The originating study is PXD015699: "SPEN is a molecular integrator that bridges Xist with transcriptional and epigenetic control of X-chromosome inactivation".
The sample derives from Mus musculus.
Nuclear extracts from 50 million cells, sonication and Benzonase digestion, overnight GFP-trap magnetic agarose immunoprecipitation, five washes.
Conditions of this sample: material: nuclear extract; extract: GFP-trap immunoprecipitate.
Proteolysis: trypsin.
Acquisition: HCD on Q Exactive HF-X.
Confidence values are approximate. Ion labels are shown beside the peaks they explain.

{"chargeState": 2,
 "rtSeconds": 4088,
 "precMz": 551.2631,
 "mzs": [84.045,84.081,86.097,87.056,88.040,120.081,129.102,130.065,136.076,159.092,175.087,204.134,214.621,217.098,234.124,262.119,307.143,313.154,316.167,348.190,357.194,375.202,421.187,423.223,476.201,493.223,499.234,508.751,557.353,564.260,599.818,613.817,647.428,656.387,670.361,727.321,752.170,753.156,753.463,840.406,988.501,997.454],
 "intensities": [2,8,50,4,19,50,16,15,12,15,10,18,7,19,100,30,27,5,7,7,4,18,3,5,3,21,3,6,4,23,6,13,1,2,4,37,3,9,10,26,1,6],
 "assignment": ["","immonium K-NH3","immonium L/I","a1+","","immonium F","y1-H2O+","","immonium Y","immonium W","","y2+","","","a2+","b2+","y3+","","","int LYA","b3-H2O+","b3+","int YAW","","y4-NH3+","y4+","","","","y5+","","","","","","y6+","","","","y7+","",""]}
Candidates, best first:
#1 NFLYAWCGK - secure
Modified residues: none; Elemental formula: C53H72N12O12S; Theoretical neutral mass: 1100.5113 Da; Precursor error: +0.3 ppm; Backbone bonds with an ion: 6 of 8; Source protein: ATP-dependent RNA helicase A (Dhx9, O70133); Location: 6-14; Taxon: Mus musculus; Order not fixed by the main ion series: N1-F2, G8-K9